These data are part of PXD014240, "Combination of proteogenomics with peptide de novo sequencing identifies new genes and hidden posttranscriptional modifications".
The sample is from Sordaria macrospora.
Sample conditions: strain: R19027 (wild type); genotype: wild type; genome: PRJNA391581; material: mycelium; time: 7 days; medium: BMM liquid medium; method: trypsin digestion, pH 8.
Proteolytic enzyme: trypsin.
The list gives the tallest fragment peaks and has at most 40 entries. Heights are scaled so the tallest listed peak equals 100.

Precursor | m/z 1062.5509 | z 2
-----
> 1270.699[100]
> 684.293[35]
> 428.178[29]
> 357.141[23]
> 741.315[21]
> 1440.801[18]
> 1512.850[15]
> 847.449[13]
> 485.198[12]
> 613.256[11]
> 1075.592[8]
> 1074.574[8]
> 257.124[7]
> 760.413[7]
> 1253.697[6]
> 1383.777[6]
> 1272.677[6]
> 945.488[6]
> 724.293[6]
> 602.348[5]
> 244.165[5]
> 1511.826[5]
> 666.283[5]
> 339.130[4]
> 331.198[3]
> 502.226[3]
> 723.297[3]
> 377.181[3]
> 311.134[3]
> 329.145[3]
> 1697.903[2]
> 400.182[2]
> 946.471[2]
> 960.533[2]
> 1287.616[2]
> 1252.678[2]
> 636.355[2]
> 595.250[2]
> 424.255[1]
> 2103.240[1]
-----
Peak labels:
| m/z | ion |
|---|---|
| 244.165 | y2 |
| 331.198 | y3 |
| 602.348 | y6 |
| 760.413 | y8 |
| 847.449 | y9 |
| 960.533 | y10 |
| 1074.574 | y11 |
| 1270.699 | y13 |
| 1383.777 | y14 |
| 1440.801 | y15 |
| 1511.826 | y16 |
| 357.141 | b4 |
| 428.178 | b5 |
| 485.198 | b6 |
| 613.256 | b7 |
| 684.293 | b8 |
| 741.315 | b9 |
| 1252.678 | y13-H2O |
| 339.130 | b4-H2O |
| 595.250 | b7-H2O |
| 666.283 | b8-H2O |
| 723.297 | b9-H2O |
| 724.293 | b9-NH3 |
| 329.145 | a4 |
| 400.182 | a5 |
| 257.124 | internal AGQ |
| 424.255 | internal LPVN |
First choice: (pyro)-QSSAAGQAGLPVNLSGTGLTSPK
Posterior probability: 99%
PTMs: cyclisation to pyroglutamate on the N-terminus
Molecular formula: C90H150N26O33
Calculated monoisotopic mass: 2123.0859 Da
Precursor error: +0.7 ppm
Backbone bonds with an ion: 14 of 22
From protein: TATA-binding protein interacting (TIP20) domain-containing protein (SMACR_07972, A0A8S8ZMD9)
Position in protein: 484-506
Precursor neutral mass: 2123.087 Da
Order taken from the database: Q1-A4, P11-V12, G16-T17, G18-T20, P22-K23